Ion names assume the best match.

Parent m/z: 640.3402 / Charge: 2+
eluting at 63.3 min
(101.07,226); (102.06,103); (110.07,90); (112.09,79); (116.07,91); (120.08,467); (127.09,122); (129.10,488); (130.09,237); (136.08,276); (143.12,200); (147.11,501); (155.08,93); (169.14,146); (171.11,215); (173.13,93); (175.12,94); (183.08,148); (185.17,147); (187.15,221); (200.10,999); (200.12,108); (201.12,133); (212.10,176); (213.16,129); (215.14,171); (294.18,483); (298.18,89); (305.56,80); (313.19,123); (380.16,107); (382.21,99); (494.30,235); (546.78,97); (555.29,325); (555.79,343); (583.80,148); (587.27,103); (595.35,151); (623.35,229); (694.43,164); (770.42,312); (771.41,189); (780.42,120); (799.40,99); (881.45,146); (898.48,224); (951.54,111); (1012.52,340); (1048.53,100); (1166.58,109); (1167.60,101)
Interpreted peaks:
* 147.11 = y1
* 294.18 = y2
* 494.30 = y4
* 623.35 = y5
* 770.42 = y6
* 898.48 = y7
* 1012.52 = y8
* 555.29 = y9^2
* 1166.58 = y10
* 583.80 = y10^2
* 171.11 = b2
* 382.21 = b4
* 129.10 = y1-H2O
* 130.09 = y1-NH3
* 881.45 = y7-NH3
* 546.78 = y9-NH3^2
* 143.12 = a2
* 127.09 = GP-CO internal
* 155.08 = GP internal
* 173.13 = SI-CO internal
* 201.12 = SI internal
* 212.10 = PN internal
* 101.07 = imm Q
* 102.06 = imm E
* 120.08 = imm F
* 555.79 = y9^2 M+1
Sequence: LGPNQFESIFK
Conf.: 0.99
PTMs: none
Monoisotopic mass: 1278.6608 Da
Mass error: +3.9 ppm
Intensity explained: 59%
Source protein: Mitochondrial adapter protein MCP1 (MCP1, Q12106)
Order not shown by the fragments: S8-I9

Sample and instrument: The sample was prepared from Saccharomyces cerevisiae. Recorded for this sample: material: mitochondria; genotype: fmp40 deletion; method: Orbitrap Exploris 480, DDA positive mode. Proteins were cut into peptides with trypsin. Spectra were acquired by HCD fragmentation.